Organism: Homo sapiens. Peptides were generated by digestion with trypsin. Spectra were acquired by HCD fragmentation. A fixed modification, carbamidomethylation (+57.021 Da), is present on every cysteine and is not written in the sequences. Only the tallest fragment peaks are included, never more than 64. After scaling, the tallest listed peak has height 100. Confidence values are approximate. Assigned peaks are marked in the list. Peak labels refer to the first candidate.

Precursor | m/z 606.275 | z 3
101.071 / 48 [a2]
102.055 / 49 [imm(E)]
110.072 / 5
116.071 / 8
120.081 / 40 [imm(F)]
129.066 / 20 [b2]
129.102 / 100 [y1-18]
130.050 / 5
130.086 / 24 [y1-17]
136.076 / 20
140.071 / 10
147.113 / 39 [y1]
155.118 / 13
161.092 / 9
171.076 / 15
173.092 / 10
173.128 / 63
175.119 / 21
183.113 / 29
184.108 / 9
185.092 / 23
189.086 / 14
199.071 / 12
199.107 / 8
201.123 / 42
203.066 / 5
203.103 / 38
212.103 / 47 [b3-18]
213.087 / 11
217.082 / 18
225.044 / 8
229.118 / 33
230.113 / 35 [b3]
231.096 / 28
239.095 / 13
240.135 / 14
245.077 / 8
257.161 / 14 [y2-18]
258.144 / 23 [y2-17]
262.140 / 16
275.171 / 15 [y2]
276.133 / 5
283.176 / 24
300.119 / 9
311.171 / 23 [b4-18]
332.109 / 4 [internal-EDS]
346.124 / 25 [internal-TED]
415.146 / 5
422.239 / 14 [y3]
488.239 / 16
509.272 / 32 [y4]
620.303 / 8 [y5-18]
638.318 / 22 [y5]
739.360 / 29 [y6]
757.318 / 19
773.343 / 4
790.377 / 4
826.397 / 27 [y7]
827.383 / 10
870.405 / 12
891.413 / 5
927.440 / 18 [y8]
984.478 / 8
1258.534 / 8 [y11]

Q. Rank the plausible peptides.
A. GATVTEDSETSTESFQK
Probability correct: 99%
Close rivals: nothing close

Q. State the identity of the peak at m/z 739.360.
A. At m/z 739.360: y6, corresponding to the last 6 residues (TESFQK), charge 1+.